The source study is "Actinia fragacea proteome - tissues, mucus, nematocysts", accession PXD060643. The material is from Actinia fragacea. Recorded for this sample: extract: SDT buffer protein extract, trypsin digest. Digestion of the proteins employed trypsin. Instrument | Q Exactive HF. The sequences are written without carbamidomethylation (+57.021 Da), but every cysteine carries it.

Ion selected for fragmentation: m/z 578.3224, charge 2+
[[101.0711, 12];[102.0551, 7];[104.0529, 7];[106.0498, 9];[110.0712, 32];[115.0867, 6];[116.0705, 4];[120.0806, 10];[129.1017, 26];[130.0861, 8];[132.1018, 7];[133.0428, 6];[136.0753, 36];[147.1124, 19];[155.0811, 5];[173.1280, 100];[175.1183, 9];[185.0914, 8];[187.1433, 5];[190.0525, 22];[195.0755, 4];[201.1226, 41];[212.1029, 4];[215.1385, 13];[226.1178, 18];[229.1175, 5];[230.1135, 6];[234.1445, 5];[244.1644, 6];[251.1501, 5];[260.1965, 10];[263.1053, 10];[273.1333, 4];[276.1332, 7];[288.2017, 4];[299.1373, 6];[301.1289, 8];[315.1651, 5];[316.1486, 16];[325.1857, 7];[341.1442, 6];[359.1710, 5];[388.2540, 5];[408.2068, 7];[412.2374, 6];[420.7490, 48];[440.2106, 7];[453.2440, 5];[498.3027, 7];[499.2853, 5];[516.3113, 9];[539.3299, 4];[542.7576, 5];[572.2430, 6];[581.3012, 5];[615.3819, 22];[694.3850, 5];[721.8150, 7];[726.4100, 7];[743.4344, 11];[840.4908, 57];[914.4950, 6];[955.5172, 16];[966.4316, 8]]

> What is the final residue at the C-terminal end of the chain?
K (lysine).

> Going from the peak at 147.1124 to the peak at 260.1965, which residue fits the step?
The separation is 113.0841, consistent with leucine or isoleucine (L/I) at residue mass 113.0841.

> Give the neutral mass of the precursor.
First m/z − 1.00728, then × 2: 1154.630 Da.

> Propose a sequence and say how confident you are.
SLDPQVQQLK
How sure: confident
Also possible: -

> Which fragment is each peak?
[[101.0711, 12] Q immonium;[102.0551, 7] ?;[104.0529, 7] ?;[106.0498, 9] ?;[110.0712, 32] ?;[115.0867, 6] ?;[116.0705, 4] ?;[120.0806, 10] ?;[129.1017, 26] y1-H2O;[130.0861, 8] y1-NH3;[132.1018, 7] ?;[133.0428, 6] ?;[136.0753, 36] ?;[147.1124, 19] y1;[155.0811, 5] ?;[173.1280, 100] a2;[175.1183, 9] ?;[185.0914, 8] ?;[187.1433, 5] ?;[190.0525, 22] ?;[195.0755, 4] ?;[201.1226, 41] b2;[212.1029, 4] ?;[215.1385, 13] ?;[226.1178, 18] internal PQ;[229.1175, 5] internal LD;[230.1135, 6] ?;[234.1445, 5] ?;[244.1644, 6] ?;[251.1501, 5] ?;[260.1965, 10] y2;[263.1053, 10] ?;[273.1333, 4] ?;[276.1332, 7] ?;[288.2017, 4] ?;[299.1373, 6] ?;[301.1289, 8] ?;[315.1651, 5] ?;[316.1486, 16] b3;[325.1857, 7] internal PQV;[341.1442, 6] internal DPQ;[359.1710, 5] ?;[388.2540, 5] y3;[408.2068, 7] ?;[412.2374, 6] y7-NH3++;[420.7490, 48] y7++;[440.2106, 7] internal DPQV;[453.2440, 5] internal PQVQ;[498.3027, 7] y4-H2O;[499.2853, 5] y4-NH3;[516.3113, 9] y4;[539.3299, 4] ?;[542.7576, 5] ?;[572.2430, 6] ?;[581.3012, 5] internal PQVQQ;[615.3819, 22] y5;[694.3850, 5] internal PQVQQL;[721.8150, 7] ?;[726.4100, 7] y6-NH3;[743.4344, 11] y6;[840.4908, 57] y7;[914.4950, 6] ?;[955.5172, 16] y8;[966.4316, 8] ?]

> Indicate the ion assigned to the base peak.
The annotation at m/z 173.1280 is a2, which stands for the first 2 residues (SL), charge 1+, minus CO.

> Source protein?
Cdc42-interacting protein 4 homolog (LOC116298273, A0A6P8IB18, Actinia tenebrosa), residues 342 to 351.

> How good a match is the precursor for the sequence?
Theory gives m/z 578.3220; the error is then +0.6 ppm.

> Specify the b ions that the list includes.
b2 and b3.